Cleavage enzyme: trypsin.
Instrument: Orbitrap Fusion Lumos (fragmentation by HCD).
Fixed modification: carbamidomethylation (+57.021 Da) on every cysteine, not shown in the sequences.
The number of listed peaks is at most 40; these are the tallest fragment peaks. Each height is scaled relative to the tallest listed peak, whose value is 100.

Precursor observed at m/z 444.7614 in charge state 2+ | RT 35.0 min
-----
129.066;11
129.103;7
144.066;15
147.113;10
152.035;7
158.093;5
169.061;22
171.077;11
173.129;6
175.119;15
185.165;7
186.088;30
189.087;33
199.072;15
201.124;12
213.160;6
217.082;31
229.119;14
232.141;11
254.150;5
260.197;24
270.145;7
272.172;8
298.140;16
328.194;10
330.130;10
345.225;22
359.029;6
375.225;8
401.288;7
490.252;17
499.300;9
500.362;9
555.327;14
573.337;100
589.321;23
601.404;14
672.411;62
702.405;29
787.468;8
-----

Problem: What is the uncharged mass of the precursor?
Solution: 887.508 Da, the result of (m/z minus 1.00728) times 2.

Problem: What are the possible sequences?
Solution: TDATVLIR
Confidence in the match: 0.99
Next best: none found

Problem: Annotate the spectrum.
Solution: a2 at 189.087; b2 at 217.082; b2-H2O at 199.072; y1 at 175.119; y5 at 601.404; y4 at 500.362; y7 at 787.468; y3 at 401.288; y1-NH3 at 158.093

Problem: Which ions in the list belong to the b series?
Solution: b2.

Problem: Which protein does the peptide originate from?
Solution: Sigma54 specific transcriptional regulator, Fis family (Moth_1713, Q2RHS4), residues 449 to 456; the same sequence is also encoded elsewhere (other genes: 2).

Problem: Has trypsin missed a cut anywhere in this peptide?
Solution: No.